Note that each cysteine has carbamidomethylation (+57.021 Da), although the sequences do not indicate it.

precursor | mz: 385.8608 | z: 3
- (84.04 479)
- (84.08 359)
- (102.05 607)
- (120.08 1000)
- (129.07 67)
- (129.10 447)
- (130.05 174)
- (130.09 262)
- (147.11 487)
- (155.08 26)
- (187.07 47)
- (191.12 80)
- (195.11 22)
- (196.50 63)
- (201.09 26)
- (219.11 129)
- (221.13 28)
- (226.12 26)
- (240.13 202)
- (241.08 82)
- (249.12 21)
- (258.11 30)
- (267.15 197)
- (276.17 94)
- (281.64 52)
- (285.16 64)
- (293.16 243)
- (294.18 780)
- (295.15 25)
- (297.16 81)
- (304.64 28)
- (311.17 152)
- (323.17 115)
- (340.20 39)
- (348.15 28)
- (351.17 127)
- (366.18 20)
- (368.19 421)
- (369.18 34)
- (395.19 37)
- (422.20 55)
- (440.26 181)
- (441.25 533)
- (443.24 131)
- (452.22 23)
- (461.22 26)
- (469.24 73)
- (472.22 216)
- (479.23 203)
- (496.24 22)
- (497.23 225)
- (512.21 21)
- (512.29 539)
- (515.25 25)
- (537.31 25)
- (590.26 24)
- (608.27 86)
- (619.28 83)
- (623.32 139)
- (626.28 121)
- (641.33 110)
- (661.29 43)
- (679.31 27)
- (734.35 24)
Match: EKAGEEAFFK
P(correct): 99%
Other possibilities: none
PTMs: none | Molecular formula: C53H78N12O17 | Theoretical neutral mass: 1154.5608 Da | Bond coverage: 5 of 9 | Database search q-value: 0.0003 | Protein match: 60S ribosomal protein L6 (SMACR_04364, A0A8S9A6G8) | Location: 137-146 | Stretches of unproven order: E1-E5
Fragment ions: 84.04 [immonium E-H2O], 84.08 [immonium K-NH3], 102.05 [a_1], 120.08 [immonium F], 129.07 [AG internal], 129.10 [y_1-H2O], 130.09 [y_1-NH3], 147.11 [y_1], 187.07 [GE internal], 191.12 [AF-CO internal], 201.09 [EA internal], 219.11 [AF internal], 221.13 [y_3++], 240.13 [b_2-H2O], 249.12 [b_5-H2O++], 258.11 [AGE internal], 267.15 [FF-CO internal], 276.17 [y_2-H2O], 294.18 [y_2], 295.15 [FF internal], 311.17 [b_3-H2O], 348.15 [EAF internal], 366.18 [AFF internal], 368.19 [b_4-H2O], 441.25 [y_3], 497.23 [b_5-H2O], 512.29 [y_4], 515.25 [b_5], 623.32 [y_5-H2O], 626.28 [b_6-H2O], 641.33 [y_5]

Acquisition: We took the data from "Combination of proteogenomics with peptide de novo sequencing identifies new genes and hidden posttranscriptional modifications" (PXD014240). Biological source: Sordaria macrospora. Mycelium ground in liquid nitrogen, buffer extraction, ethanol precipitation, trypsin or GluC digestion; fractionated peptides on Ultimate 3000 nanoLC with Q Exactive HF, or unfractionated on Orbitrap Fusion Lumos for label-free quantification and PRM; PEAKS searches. Digested with trypsin.